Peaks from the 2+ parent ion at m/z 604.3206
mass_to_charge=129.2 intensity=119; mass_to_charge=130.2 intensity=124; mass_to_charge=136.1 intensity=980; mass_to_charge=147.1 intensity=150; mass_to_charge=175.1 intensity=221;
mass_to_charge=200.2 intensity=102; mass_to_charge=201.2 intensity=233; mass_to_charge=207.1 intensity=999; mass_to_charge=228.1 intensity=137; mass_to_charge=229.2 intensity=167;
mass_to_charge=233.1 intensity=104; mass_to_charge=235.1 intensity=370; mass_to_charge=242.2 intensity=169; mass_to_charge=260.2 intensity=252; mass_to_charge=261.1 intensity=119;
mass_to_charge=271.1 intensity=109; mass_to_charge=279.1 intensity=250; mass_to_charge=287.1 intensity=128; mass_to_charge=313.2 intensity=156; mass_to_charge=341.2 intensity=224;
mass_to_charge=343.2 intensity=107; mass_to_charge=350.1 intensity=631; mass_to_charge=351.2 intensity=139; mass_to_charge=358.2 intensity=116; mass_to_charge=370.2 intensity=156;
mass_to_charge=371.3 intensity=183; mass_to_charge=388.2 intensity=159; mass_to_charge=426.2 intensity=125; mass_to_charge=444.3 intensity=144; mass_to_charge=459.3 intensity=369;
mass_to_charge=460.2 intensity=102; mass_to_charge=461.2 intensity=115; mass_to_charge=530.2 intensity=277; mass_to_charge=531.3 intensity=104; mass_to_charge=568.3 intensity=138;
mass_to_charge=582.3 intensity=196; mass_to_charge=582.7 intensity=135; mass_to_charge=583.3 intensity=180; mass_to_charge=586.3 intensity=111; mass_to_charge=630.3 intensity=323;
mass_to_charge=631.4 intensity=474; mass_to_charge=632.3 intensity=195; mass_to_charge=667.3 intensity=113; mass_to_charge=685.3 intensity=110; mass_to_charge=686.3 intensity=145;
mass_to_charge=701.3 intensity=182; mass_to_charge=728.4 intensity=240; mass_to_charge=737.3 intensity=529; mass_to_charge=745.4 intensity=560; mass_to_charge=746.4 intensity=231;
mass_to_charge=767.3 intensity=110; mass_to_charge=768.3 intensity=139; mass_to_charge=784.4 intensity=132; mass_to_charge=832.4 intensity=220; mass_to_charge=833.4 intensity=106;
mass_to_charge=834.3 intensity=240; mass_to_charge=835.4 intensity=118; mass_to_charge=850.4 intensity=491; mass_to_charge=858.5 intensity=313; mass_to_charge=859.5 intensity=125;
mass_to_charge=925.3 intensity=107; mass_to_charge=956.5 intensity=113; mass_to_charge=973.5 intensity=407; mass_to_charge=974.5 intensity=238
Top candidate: AYDLNTAAQLK (confidence 0.99)
Mass error: +1.8 ppm
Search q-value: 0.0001
Measured neutral mass: 1206.627 Da
Fragment ions: 207.1 = a2, 136.1 = imm. Y, 350.1 = b3, 745.4 = y7, 631.4 = y6, 973.5 = y9, 235.1 = b2, 459.3 = y4, 858.5 = y8, 530.2 = y5, 260.2 = y2, 728.4 = y7-NH3, 974.5 = y9 13C, 746.4 = y7 13C, 632.3 = y6 13C, 242.2 = y2-H2O, 388.2 = y3, 370.2 = y3-H2O, 147.1 = y1, 351.2 = b3 13C, 859.5 = y8 13C, 129.2 = y1-H2O, 956.5 = y9-NH3, 531.3 = y5 13C, 460.2 = y4 13C

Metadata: The sample was prepared from Trichodesmium erythraeum IMS101. Experimental condition: strain: IMS101. Protein cleavage by trypsin. These spectra were measured on Orbitrap Fusion. Low-resolution MS/MS; allow 0.5 m/z on fragment masses.